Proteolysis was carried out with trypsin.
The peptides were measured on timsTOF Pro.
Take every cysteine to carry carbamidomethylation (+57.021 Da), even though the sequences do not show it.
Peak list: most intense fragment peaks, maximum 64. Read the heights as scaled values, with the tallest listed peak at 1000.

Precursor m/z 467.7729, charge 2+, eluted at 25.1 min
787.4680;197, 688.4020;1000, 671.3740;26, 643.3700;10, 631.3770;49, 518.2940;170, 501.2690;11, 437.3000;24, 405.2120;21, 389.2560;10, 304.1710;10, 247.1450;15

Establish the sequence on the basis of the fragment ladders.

Since the precursor at m/z 467.7729 has charge 2+, its neutral mass is 933.531 Da.

y ladder (C-terminus first), start = water + proton (19.018):
y? 405.2120: +386.1942 = a gap that this step does not resolve
y? 518.2940: +113.0820 = L/I
y? 688.4020: +170.1080 = a gap, perhaps A + V, or G + L/I
y? 787.4680: +99.0660 = V
Gap from the last y ion to MH+: 147.07 = F

Stepping through the b ions from the N-terminus, beginning from a proton (1.007):
b2 247.1450: +246.1377 = a gap, perhaps F + V
b3 304.1710: +57.0260 = G
b? 631.3770: +327.2060 = a gap that this step does not resolve
The gap from the last b ion to the whole peptide (MH+, less water) is 285.15, which corresponds to a gap, perhaps E + R, or V + W

b 304.1710 plus y 518.2940 differs from the neutral mass plus two protons by 113.08 = L/I
b 631.3770 plus y 405.2120 differs from the neutral mass plus two protons by 101.04 = T

Putting the steps together: FVGLLT[gap 285.15]. This is not a full sequence. Mass does not tell L from I, so L stands for either.

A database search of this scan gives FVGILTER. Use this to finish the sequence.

285.15 = ER (calculated 285.144)
Peptide mass: 933.528 Da (calculated).

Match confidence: secure, 99%
Ions assigned: 247.1450 b2, 304.1710 b3, 405.2120 y3, 501.2690 y4-NH3, 518.2940 y4, 631.3770 b6, 671.3740 y6-NH3, 688.4020 y6, 787.4680 y7